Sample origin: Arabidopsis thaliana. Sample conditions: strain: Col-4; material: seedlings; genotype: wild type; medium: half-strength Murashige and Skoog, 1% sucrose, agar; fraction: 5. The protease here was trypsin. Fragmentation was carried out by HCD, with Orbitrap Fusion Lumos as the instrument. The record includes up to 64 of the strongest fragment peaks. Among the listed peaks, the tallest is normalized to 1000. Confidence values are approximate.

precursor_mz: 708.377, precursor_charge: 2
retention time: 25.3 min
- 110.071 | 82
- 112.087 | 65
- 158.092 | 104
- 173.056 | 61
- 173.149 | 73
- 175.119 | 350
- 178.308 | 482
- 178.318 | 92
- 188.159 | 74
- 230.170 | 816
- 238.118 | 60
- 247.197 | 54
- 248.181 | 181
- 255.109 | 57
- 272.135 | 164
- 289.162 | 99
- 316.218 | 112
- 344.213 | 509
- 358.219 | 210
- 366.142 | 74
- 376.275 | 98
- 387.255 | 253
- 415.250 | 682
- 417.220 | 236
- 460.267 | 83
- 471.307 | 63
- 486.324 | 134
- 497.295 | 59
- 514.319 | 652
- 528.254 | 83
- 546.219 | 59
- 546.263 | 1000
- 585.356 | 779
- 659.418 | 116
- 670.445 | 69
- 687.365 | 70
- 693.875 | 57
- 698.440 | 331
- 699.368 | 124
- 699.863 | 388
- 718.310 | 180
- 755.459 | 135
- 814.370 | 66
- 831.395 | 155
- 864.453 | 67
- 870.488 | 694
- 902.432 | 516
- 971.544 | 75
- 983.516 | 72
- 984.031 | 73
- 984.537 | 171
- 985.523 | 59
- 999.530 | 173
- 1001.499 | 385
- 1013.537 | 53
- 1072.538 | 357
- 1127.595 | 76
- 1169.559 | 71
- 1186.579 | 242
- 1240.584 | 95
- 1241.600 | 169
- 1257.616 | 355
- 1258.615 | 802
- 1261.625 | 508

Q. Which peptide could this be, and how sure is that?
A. (tmt)-NAVALGDEQNR
P(correct): 99%

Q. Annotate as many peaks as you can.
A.
| m/z | ion |
|---|---|
| 175.119 | y1 |
| 289.162 | y2 |
| 417.220 | y3 |
| 546.263 | y4 |
| 718.310 | y6 |
| 831.395 | y7 |
| 902.432 | y8 |
| 1001.499 | y9 |
| 1072.538 | y10 |
| 344.213 | b1 |
| 415.250 | b2 |
| 514.319 | b3 |
| 585.356 | b4 |
| 698.440 | b5 |
| 755.459 | b6 |
| 870.488 | b7 |
| 999.530 | b8 |
| 1127.595 | b9 |
| 158.092 | y1-NH3 |
| 272.135 | y2-NH3 |
| 528.254 | y4-H2O |
| 814.370 | y7-NH3 |
| 497.295 | b3-NH3 |
| 316.218 | a1 |
| 387.255 | a2 |
| 486.324 | a3 |
| 670.445 | a5 |
| 699.368 | precursor-H2O++ |
| 699.863 | precursor-NH3++ |
| 173.056 | int. GD |
| 112.087 | imm R-NH3 |
| 230.170 | intact tag |